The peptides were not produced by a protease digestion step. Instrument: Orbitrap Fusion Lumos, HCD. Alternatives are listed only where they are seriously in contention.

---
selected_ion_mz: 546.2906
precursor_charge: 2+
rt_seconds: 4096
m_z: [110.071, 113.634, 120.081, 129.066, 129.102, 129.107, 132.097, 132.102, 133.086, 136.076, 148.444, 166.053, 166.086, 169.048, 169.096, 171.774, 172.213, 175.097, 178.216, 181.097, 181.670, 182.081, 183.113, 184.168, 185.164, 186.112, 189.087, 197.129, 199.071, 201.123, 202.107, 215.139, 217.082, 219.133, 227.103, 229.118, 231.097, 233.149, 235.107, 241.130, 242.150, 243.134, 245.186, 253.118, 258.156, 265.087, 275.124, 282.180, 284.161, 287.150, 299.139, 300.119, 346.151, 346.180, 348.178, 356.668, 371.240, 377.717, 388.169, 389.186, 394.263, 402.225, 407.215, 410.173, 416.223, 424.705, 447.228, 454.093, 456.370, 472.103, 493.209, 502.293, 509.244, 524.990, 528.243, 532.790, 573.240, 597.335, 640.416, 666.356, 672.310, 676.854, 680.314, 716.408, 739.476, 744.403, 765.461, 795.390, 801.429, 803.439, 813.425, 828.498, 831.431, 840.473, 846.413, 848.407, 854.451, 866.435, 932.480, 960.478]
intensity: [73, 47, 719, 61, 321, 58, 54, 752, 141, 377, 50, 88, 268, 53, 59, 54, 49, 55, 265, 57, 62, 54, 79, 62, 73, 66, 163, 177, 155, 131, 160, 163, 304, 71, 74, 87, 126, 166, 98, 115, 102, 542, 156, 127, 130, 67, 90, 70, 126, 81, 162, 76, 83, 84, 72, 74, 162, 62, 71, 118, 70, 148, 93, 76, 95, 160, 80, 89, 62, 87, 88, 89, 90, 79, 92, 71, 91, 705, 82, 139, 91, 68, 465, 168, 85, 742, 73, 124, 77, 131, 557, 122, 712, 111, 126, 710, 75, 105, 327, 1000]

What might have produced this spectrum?
TRLPEFSEL (98%)

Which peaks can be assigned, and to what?
960.48: b8, 132.10: y1, 744.40: b6, 120.08: imm F, 831.43: b7, 597.34: b5, 813.43: b7-H2O, 243.13: y2-H2O, 932.48: a8, 716.41: a6, 371.24: b3, 803.44: a7, 258.16: b2, 241.13: b2-NH3, 416.22: b7 2+, 407.22: b7-H2O 2+, 348.18: y3

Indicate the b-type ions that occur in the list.
b2, b3, b5, b6, b7 and b8.

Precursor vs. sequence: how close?
Referenced to the computed m/z of 546.2902, the error is +0.7 ppm.

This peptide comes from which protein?
Tumor necrosis factor alpha-induced protein 2 (TNFAIP2, Q03169), residues 501 to 509.

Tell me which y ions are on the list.
y1 and y3.